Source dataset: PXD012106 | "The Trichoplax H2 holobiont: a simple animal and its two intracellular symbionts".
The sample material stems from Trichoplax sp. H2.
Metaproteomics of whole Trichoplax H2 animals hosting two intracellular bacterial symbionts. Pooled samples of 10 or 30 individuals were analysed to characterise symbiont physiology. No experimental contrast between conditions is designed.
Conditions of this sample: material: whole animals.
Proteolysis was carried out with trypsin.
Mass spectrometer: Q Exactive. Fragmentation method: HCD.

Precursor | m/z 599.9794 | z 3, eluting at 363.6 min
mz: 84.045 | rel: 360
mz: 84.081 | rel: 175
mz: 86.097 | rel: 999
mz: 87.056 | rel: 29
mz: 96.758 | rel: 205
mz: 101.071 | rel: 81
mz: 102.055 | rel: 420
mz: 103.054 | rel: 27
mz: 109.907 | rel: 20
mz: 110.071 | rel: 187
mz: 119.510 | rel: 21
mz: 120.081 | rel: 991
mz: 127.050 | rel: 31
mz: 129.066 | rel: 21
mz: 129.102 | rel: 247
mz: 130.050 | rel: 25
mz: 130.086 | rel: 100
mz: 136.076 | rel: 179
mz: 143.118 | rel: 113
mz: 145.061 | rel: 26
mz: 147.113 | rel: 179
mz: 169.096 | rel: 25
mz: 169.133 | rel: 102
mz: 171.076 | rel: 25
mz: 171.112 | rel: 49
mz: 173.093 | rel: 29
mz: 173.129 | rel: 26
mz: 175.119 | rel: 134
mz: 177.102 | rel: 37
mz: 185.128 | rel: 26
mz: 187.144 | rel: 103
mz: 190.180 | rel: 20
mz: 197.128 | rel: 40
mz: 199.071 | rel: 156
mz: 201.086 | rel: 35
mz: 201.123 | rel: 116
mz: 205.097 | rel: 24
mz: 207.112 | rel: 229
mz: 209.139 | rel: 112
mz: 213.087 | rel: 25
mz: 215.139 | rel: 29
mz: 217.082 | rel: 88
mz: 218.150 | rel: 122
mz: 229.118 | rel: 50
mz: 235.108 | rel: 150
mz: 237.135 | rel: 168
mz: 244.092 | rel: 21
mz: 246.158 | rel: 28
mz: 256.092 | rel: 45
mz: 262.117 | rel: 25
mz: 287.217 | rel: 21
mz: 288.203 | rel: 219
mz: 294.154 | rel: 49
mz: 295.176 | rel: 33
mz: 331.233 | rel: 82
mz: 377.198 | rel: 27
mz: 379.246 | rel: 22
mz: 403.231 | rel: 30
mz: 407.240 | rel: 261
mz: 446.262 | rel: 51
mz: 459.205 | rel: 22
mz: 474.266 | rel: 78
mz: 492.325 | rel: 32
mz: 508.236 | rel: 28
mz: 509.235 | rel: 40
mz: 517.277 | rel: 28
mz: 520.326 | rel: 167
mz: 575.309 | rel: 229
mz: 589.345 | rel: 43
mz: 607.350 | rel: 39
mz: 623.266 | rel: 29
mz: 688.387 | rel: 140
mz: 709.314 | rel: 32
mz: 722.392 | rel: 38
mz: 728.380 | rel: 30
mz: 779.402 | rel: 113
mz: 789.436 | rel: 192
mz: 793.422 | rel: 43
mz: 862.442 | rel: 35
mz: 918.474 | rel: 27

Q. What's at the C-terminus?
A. Lysine (K)

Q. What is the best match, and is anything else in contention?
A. HVGIISEGSETIEDIAK - 0.99

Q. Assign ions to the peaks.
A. 84.045 (imm E-H2O); 84.081 (imm K-NH3); 86.097 (imm L/I); 102.055 (imm E); 110.071 (imm H); 129.102 (y1-H2O); 130.086 (y1-NH3); 147.113 (y1); 201.123 (y2-NH3); 209.139 (a2); 218.150 (y2); 237.135 (b2); 294.154 (b3); 295.176 (b6-H2O 2+); 331.233 (y3); 379.246 (a4); 407.240 (b4); 446.262 (y4); 459.205 (int TIED); 492.325 (a5); 520.326 (b5); 575.309 (y5); 589.345 (b6-H2O); 607.350 (b6); 688.387 (y6); 789.436 (y7); 793.422 (b8); 862.442 (b9-H2O); 918.474 (y8)

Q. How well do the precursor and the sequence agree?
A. Using the theoretical m/z of 599.9791, one obtains an error of +0.4 ppm.